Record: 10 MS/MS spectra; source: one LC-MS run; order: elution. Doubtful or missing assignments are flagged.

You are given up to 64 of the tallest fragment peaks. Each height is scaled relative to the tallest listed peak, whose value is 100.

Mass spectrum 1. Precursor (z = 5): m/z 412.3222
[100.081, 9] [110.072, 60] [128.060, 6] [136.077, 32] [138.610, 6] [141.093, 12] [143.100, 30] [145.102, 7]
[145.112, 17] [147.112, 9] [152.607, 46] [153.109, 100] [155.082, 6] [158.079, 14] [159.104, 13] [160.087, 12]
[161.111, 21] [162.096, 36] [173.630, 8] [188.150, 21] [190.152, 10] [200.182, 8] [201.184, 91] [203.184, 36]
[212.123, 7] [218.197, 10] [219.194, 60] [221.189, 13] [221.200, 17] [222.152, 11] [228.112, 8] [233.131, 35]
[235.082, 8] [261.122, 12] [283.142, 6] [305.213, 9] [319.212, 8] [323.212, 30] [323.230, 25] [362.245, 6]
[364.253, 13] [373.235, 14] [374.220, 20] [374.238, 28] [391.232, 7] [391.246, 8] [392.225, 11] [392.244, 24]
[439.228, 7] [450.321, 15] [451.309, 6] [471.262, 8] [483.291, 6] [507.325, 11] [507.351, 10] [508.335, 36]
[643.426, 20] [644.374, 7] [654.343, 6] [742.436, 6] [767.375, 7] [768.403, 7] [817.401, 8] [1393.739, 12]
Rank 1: unassigned
Measured neutral mass: 2056.575 Da

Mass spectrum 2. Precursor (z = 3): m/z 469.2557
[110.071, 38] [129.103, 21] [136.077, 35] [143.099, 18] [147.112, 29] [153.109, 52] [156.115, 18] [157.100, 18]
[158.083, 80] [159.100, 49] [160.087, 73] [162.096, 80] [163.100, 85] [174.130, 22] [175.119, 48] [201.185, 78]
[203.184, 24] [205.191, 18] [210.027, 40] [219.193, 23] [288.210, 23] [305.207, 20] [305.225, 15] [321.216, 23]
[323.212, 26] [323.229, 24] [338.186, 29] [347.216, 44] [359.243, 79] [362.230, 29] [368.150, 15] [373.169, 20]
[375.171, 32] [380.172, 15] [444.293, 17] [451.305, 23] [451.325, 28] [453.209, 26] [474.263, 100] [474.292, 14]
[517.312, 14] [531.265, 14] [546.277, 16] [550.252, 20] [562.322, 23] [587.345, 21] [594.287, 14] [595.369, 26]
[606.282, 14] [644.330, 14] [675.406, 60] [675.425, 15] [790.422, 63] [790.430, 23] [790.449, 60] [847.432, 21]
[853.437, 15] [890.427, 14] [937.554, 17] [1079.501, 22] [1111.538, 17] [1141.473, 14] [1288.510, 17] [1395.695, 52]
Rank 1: [+304.2054]-GAGPWASRSGR
Assignment confidence: 25%
Other possibilities: something else (75%)
Measured neutral mass: 1404.745 Da
Ion assignments: 160.09 (y3^2), 175.12 (y1), 362.23 (b1), 587.35 (b4)

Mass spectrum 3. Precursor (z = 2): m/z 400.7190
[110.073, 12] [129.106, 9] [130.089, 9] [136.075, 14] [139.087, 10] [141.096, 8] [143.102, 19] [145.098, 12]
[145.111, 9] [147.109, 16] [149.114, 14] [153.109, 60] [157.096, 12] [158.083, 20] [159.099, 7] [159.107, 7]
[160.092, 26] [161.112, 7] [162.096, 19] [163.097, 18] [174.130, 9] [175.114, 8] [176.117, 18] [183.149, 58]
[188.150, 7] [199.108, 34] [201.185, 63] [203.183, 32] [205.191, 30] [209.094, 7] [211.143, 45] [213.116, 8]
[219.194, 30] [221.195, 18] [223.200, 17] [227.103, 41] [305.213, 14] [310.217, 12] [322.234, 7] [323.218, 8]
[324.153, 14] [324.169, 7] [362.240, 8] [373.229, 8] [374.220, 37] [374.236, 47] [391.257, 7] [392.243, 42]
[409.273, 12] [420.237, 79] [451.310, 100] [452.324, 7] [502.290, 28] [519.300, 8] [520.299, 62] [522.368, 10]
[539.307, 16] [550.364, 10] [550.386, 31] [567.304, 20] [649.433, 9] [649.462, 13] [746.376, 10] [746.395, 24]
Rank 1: none found
Measured neutral mass: 799.423 Da

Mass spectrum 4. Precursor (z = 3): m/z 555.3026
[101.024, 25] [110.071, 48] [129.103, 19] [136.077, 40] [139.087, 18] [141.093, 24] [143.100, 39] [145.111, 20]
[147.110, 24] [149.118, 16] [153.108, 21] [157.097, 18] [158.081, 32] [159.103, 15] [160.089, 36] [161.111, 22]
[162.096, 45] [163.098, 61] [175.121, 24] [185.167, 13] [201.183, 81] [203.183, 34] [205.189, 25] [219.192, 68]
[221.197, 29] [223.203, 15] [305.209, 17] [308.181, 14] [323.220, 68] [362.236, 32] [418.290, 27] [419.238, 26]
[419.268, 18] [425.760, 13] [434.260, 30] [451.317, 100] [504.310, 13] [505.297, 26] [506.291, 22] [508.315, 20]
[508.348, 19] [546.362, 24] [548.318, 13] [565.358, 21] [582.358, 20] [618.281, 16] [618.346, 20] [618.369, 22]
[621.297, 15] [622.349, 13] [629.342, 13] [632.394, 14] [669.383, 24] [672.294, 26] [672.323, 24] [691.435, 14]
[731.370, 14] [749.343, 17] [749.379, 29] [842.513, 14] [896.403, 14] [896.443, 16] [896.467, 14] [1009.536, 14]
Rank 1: [+304.2054]-NSDQFVSMK[+304.2054]
Assignment confidence: 75%
Other possibilities: something else (25%)
Measured neutral mass: 1662.886 Da
Ion assignments: 451.32 (y1), 506.29 (b2), 582.36 (y2), 669.38 (y3), 731.37 (b4-H2O), 749.38 (b4), 896.44 (b5)

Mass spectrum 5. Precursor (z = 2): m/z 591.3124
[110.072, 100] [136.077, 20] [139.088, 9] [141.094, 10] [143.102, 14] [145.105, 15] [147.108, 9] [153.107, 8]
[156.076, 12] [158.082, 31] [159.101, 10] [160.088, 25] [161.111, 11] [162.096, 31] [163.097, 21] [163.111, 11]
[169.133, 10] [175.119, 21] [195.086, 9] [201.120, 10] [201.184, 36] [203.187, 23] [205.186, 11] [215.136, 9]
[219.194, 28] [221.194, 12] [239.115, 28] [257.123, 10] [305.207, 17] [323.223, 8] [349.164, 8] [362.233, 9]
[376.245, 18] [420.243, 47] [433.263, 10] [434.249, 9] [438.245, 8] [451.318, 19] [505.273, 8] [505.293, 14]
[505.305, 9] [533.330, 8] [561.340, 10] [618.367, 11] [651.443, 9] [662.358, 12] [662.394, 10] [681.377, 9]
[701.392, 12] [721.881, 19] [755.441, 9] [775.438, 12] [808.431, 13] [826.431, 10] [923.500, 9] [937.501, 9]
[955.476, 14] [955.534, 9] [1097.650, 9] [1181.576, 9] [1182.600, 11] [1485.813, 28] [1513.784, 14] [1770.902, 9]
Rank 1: unknown
Measured neutral mass: 1180.610 Da

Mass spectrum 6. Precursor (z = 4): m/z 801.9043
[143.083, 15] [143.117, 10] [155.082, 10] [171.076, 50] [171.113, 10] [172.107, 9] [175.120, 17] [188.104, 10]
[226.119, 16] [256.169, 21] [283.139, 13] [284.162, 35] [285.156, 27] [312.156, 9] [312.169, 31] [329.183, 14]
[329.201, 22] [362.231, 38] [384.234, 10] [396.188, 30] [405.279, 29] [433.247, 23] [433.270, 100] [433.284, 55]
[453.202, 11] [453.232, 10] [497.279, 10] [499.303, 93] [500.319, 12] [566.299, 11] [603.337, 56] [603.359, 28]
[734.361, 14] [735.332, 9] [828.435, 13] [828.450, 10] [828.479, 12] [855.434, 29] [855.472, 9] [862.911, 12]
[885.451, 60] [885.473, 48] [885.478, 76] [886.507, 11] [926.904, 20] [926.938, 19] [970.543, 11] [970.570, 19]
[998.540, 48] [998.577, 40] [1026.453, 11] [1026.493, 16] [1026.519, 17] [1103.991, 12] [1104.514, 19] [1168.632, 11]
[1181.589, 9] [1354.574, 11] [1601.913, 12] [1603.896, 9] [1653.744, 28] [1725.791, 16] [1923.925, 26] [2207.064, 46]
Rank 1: no reliable match
Measured neutral mass: 3203.588 Da

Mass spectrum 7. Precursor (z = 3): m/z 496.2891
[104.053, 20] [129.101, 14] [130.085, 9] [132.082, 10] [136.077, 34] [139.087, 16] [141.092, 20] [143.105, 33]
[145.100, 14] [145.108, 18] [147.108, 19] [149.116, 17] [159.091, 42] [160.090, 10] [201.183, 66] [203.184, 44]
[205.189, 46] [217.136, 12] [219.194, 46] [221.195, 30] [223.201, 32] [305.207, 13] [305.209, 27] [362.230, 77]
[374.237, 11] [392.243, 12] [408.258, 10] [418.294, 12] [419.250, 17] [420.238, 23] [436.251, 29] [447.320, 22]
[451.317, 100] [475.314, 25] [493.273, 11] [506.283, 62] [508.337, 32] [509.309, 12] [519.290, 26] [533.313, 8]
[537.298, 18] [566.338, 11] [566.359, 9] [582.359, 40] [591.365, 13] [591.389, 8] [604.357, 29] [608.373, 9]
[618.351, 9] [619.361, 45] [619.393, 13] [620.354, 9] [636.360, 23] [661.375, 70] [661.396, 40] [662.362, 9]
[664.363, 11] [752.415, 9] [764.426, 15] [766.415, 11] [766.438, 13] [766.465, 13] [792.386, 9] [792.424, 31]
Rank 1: [+304.2054]-GIEGMIMK[+304.2054]
Assignment confidence: 95%
Other possibilities: none
PTMs: an iTRAQ 8-plex tag on the N-terminus and an iTRAQ 8-plex tag on K8
Formula: C51[13C]14H115N15[15N]2O17S2
Measured neutral mass: 1485.845 Da
Ion assignments: 104.05 (immonium M), 305.21 (tag ion), 362.23 (b1), 447.32 (a2), 451.32 (y1), 475.31 (b2), 582.36 (y2), 604.36 (b3), 661.38 (b4), 764.43 (a5), 792.42 (b5)

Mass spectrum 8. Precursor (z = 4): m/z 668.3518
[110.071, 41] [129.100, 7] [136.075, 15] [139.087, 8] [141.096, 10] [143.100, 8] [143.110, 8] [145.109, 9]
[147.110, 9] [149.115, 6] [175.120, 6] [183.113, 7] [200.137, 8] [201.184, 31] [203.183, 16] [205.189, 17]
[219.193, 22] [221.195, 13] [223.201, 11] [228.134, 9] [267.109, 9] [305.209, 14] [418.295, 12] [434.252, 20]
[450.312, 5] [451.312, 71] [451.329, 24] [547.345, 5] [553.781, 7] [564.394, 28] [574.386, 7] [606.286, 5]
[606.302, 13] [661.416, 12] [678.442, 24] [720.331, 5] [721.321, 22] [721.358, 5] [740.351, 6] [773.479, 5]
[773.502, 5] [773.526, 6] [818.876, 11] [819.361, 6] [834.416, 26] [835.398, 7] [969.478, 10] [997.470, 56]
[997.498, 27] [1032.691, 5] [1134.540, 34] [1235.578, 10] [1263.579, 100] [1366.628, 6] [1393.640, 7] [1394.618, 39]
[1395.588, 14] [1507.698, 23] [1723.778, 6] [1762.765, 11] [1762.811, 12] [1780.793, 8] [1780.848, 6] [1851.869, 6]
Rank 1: unassigned
Measured neutral mass: 2669.378 Da

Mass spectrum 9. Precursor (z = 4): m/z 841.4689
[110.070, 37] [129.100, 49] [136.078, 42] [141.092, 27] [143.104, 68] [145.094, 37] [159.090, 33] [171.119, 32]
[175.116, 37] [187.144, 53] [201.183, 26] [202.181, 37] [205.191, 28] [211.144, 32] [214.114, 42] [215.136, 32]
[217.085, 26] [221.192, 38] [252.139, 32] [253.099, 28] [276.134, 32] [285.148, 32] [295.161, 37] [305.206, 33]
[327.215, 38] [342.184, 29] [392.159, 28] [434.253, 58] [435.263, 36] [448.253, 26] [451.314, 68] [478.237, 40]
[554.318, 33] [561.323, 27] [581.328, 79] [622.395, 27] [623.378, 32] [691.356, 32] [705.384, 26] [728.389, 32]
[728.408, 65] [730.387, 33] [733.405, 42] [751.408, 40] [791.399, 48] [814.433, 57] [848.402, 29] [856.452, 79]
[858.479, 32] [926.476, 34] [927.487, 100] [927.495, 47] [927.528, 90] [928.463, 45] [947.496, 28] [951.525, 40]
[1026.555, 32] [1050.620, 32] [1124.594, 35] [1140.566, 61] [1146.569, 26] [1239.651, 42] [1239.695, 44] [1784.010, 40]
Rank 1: [+304.2054]-EFFQAVNVILDPATAHAALVLSEGNK[+304.2054]
Assignment confidence: 90%
Other possibilities: none
PTMs: an iTRAQ 8-plex tag on the N-terminus and an iTRAQ 8-plex tag on K26
Formula: C139[13C]14H244N38[15N]2O44
Measured neutral mass: 3361.846 Da
Ion assignments: 110.07 (immonium H), 434.25 (b1), 451.31 (y1), 478.24 (PATAH internal), 581.33 (b2), 728.39 (b3), 733.41 (y4-H2O), 856.45 (b4), 927.49 (b5), 951.53 (y6), 1026.56 (b6), 1050.62 (y7), 1239.65 (b8)

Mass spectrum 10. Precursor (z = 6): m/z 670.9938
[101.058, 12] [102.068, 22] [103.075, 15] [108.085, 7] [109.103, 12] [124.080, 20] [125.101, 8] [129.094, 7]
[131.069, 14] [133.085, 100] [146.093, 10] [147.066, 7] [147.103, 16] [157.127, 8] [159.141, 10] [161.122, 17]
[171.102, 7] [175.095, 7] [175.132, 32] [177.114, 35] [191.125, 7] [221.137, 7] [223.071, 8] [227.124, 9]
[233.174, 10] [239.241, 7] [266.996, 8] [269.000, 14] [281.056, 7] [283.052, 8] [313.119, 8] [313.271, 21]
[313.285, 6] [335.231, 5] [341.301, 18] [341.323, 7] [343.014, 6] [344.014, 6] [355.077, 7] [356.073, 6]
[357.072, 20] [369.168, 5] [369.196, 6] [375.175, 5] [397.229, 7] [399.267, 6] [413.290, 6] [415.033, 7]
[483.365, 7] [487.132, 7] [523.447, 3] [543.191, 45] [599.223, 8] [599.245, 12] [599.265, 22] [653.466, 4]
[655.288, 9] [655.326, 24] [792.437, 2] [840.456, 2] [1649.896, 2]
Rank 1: no confident match
Measured neutral mass: 4019.919 Da

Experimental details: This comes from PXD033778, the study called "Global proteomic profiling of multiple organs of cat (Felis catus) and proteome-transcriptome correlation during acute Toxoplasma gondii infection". The biological material was derived from Felis catus. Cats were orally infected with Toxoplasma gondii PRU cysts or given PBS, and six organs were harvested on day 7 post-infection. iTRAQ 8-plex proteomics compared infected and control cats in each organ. Sample conditions: time: 7 days post-infection. The sample was digested using trypsin. Instrument: TripleTOF 5600.